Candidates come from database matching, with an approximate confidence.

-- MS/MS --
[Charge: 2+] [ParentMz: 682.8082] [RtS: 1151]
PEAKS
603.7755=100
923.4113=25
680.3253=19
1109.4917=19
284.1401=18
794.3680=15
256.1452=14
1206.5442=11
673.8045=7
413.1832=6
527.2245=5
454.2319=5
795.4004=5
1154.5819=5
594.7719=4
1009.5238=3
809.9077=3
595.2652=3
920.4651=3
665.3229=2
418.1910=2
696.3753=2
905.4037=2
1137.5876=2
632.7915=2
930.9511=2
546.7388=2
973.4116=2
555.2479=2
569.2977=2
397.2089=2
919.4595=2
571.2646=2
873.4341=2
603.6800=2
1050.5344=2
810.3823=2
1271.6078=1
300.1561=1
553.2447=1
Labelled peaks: y10++ at 603.7755, y8 at 923.4113, y6 at 680.3253, y9 at 1109.4917, int. PW at 284.1401, y7 at 794.3680, int. PW-CO at 256.1452, y10 at 1206.5442, parent-H2O++ at 673.8045, int. PWE at 413.1832, int. PWEN at 527.2245, y4 at 454.2319, y10-H2O++ at 594.7719, y10-NH3++ at 595.2652, y8-H2O at 905.4037, y9-NH3++ at 546.7388, y9++ at 555.2479, y3 at 397.2089, b5-H2O at 553.2447
Peptide candidates:
- GTPWENPEGYSK (confidence 99%)
Modifications: none
Chemical formula: C61H85N15O21
Theoretical neutral mass: 1363.6044 Da
Error: -1.9 ppm
Explained intensity: 85%
Bond coverage: 7 of 11
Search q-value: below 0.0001
Protein match: Peptidase, S9C (Acylaminoacyl-peptidase) subfamily (MXAN_6601, Q1CY03)
Protein positions: 640-651
Organism: Myxococcus xanthus
Neutral mass: 1363.602 Da
Order taken from the database: G1-T2, P7-E8, Y10-K12

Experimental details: Taxonomy: Myxococcus xanthus DK 1622. The peptides come from proteins digested with trypsin. The spectra come from Orbitrap Exploris 480, and fragmentation was by HCD.